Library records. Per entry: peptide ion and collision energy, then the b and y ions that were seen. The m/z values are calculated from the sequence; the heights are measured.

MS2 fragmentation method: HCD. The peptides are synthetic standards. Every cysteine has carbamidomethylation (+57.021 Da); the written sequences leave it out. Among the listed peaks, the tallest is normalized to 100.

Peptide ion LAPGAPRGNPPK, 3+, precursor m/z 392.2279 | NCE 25
1. 185.128(12) (b2)
2. 244.166(2) (y2)
3. 341.218(6) (y3)
4. 383.222(2) (y7(2+))
5. 418.741(2) (y8(2+))
6. 447.251(19) (y9(2+))
7. 495.778(100) (y10(2+))
8. 531.296(9) (y11(2+))

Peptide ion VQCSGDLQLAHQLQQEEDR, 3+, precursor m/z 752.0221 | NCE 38
1. 175.119(71) (y1)
2. 228.134(99) (b2)
3. 290.146(33) (y2)
4. 388.165(9) (b3)
5. 419.188(26) (y3)
6. 548.231(24) (y4)
7. 591.779(29) (y9(2+))
8. 627.297(16) (y10(2+))
9. 676.290(30) (y5)
10. 683.839(13) (y11(2+))
11. 747.868(4) (y12(2+))
12. 804.348(43) (y6)
13. 890.435(4) (y15(2+))
14. 917.432(96) (y7)
15. 918.439(33) (b16(2+))
16. 933.951(18) (y16(2+))
17. 1013.966(11) (y17(2+))
18. 1045.491(85) (y8)
19. 1182.550(100) (y9)
20. 1253.587(92) (y10)
21. 1366.671(39) (y11)
22. 1494.729(13) (y12)

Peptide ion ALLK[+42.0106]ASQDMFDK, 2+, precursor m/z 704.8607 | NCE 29
1. 147.113(5) (y1)
2. 185.128(31) (b2)
3. 262.140(10) (y2)
4. 298.213(9) (b3)
5. 409.208(12) (y3)
6. 468.318(12) (b4)
7. 539.355(6) (b5)
8. 540.249(10) (y4)
9. 556.258(20) (y9(2+))
10. 612.800(34) (y10(2+))
11. 655.276(9) (y5)
12. 669.342(3) (y11(2+))
13. 783.334(7) (y6)
14. 869.473(2) (b8)
15. 870.366(49) (y7)
16. 941.403(100) (y8)
17. 1000.513(1) (b9)
18. 1111.509(50) (y9)
19. 1224.593(24) (y10)
20. 1262.609(1) (b11)

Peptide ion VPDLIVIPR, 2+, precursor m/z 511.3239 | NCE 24
1. 197.128(7) (b2)
2. 272.172(5) (y2)
3. 312.155(6) (b3)
4. 385.256(9) (y3)
5. 425.239(10) (b4)
6. 461.790(100) (y8(2+))
7. 484.324(31) (y4)
8. 538.324(11) (b5)
9. 597.408(23) (y5)
10. 637.392(3) (b6)
11. 710.492(9) (y6)
12. 750.476(1) (b7)
13. 825.519(19) (y7)
14. 922.572(7) (y8)

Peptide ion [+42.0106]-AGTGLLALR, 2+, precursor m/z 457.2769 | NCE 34
1. 171.076(11) (b2)
2. 175.119(39) (y1)
3. 272.124(9) (b3)
4. 288.203(20) (y2)
5. 329.146(17) (b4)
6. 359.240(55) (y3)
7. 442.230(7) (b5)
8. 472.324(82) (y4)
9. 585.408(33) (y5)
10. 642.430(100) (y6)
11. 743.477(5) (y7)
12. 800.499(28) (y8)